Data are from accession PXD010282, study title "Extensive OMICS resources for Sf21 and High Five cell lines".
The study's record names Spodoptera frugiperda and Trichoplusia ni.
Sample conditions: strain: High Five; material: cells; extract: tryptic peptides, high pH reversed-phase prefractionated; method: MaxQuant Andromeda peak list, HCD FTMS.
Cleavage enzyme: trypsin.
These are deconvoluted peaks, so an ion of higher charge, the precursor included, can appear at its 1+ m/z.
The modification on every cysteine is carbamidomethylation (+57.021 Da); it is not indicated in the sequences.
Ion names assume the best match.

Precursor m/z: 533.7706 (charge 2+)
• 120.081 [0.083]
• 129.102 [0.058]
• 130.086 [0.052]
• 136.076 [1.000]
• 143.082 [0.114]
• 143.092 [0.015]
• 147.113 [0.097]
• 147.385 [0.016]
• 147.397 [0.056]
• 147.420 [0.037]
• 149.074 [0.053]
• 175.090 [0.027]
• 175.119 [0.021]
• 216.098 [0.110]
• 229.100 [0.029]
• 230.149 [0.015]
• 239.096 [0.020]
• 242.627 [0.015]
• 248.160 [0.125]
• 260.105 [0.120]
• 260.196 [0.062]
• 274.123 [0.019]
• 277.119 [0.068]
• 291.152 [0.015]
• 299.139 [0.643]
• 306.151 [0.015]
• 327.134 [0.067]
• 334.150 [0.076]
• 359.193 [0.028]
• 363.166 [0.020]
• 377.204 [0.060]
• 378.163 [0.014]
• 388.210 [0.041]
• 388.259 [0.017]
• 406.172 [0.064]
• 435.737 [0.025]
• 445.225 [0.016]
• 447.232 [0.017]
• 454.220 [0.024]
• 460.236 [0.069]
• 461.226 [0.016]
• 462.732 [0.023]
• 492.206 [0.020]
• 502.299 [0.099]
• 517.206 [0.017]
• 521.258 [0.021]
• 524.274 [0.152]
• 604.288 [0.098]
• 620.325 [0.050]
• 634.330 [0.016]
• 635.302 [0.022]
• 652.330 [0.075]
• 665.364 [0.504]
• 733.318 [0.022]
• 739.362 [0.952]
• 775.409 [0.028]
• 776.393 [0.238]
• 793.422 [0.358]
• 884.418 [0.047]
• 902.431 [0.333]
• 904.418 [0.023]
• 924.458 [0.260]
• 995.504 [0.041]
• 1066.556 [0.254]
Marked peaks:
  129.102 y1-H2O
  130.086 y1-NH3
  136.076 imm. Y
  143.082 b2
  147.113 y1
  260.105 internal MQ
  260.196 y2
  274.123 b3
  388.259 y3
  406.172 internal QYN
  454.220 y7-NH3 2+
  462.732 y7 2+
  502.299 y4
  665.364 y5
  776.393 y6-NH3
  793.422 y6
  902.431 b8-H2O
  924.458 y7
  995.504 y8
Peptide: AAMQYNQLK, 0.99
Modifications: none | Formula: C46H75N13O14S | Theoretical neutral mass: 1065.5277 Da | Intensity explained: 49% | Bond coverage: 8 of 8 | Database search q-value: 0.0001